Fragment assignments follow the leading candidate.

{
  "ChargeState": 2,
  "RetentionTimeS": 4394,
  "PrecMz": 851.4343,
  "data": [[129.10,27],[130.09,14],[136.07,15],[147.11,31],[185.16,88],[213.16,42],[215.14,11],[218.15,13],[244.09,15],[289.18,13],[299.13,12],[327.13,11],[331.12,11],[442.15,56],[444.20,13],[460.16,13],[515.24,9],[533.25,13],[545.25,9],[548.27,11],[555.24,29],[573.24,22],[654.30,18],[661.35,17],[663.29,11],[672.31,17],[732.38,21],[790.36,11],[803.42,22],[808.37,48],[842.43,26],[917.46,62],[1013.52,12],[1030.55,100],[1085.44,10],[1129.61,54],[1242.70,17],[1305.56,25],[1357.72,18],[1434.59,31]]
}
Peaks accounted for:
y1: 147.11
y2: 218.15
y3: 289.18
y5: 533.25
y6: 661.35
y7: 732.38
y8: 803.42
y9: 917.46
y10: 1030.55
y11: 1129.61
y12: 1242.70
y13: 1357.72
b5: 460.16
b6: 573.24
b7: 672.31
y1-H2O: 129.10
y1-NH3: 130.09
y5-H2O: 515.24
y10-NH3: 1013.52
b4-H2O: 327.13
b5-H2O: 442.15
b6-H2O: 555.24
b7-H2O: 654.30
a6: 545.25
precursor-H2O^2: 842.43
int(LV-CO): 185.16
int(LV): 213.16
int(GAD): 244.09
int(SGAD): 331.12
int(AKED): 444.20
Top hit: ESGADLVINAAKEDAAK
P(correct): 0.99
Close rivals: none
Calculated mass: 1700.8581 Da
Precursor error: -2.4 ppm
Explained intensity: 82%
Bond coverage: 12 of 16
Stretches of unproven order: E1-A4, E13-D14

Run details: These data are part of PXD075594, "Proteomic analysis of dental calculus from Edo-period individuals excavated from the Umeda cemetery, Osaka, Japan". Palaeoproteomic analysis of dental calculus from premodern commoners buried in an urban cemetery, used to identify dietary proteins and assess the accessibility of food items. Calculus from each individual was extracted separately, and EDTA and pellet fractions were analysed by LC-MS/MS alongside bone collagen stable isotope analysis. Sample details: organism: Homo sapiens; material: dental calculus (archaeological). The protease used was trypsin. For these measurements the instrument was Q Exactive Plus and fragmentation was done by HCD.